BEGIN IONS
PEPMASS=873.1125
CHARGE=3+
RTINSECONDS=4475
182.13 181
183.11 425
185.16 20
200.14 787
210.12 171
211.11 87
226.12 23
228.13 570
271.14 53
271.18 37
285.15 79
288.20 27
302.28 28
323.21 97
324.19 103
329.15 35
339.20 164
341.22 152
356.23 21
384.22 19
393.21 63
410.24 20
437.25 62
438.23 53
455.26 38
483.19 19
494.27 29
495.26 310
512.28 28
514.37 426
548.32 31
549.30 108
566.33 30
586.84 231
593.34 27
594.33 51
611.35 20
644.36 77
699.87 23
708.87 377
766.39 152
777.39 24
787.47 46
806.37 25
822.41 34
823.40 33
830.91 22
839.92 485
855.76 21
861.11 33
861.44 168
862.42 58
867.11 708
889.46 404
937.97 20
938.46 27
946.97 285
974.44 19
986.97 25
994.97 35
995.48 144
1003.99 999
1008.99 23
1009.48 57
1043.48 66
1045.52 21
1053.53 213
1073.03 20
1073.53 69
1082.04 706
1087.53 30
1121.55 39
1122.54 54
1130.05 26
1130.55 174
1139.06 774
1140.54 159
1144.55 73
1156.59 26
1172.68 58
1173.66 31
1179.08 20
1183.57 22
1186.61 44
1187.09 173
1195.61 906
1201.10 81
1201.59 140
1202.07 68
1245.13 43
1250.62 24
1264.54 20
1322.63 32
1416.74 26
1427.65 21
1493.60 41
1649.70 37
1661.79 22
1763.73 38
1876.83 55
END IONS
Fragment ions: [(288.20, "y(2)"), (514.37, "y(4)"), (787.47, "y(7)"), (1172.68, "y(10)"), (586.84, "y(10)(2+)"), (644.36, "y(11)(2+)"), (1416.74, "y(12)"), (708.87, "y(12)(2+)"), (766.39, "y(13)(2+)"), (839.92, "y(14)(2+)"), (889.46, "y(15)(2+)"), (946.97, "y(16)(2+)"), (1003.99, "y(17)(2+)"), (1053.53, "y(18)(2+)"), (1082.04, "y(19)(2+)"), (1139.06, "y(20)(2+)"), (1195.61, "y(21)(2+)"), (1245.13, "y(22)(2+)"), (228.13, "b(2)"), (341.22, "b(3)"), (512.28, "b(5)"), (611.35, "b(6)"), (1201.59, "b(11)"), (994.97, "b(18)(2+)"), (271.18, "y(2)-NH3"), (699.87, "y(12)-H2O(2+)"), (830.91, "y(14)-H2O(2+)"), (937.97, "y(16)-H2O(2+)"), (938.46, "y(16)-NH3(2+)"), (995.48, "y(17)-NH3(2+)"), (1073.03, "y(19)-H2O(2+)"), (1073.53, "y(19)-NH3(2+)"), (1130.05, "y(20)-H2O(2+)"), (1130.55, "y(20)-NH3(2+)"), (1187.09, "y(21)-NH3(2+)"), (210.12, "b(2)-H2O"), (211.11, "b(2)-NH3"), (323.21, "b(3)-H2O"), (324.19, "b(3)-NH3"), (437.25, "b(4)-H2O"), (438.23, "b(4)-NH3"), (494.27, "b(5)-H2O"), (495.26, "b(5)-NH3"), (593.34, "b(6)-H2O"), (594.33, "b(6)-NH3"), (822.41, "b(8)-H2O"), (823.40, "b(8)-NH3"), (1183.57, "b(11)-H2O"), (1427.65, "b(13)-H2O"), (1043.48, "b(19)-H2O(2+)"), (200.14, "a(2)"), (867.11, "prec-H2O(3+)"), (271.14, "int NGV"), (285.15, "int LNG"), (329.15, "int VND"), (384.22, "int VLNG")]
Suggested sequence: QVLNGVNDVFDEDTQRGTDLIIR (high, 99%)
Mods: none | Monoisotopic mass: 2616.3144 Da | Mass error: +0.5 ppm | Matched intensity: 81% | Protein's organism: Ectocarpus siliculosus | Neutral mass: 2616.316 Da

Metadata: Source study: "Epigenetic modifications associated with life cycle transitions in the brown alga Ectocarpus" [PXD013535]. Organism: Ectocarpus siliculosus. Sample conditions: strain: Ec32; material: histones from isolated nuclei; extract: acid-extracted histones, SDS-PAGE gel band, protease digest. Protease for the digest: trypsin. Instrument and fragmentation method: Q Exactive HF-X, HCD.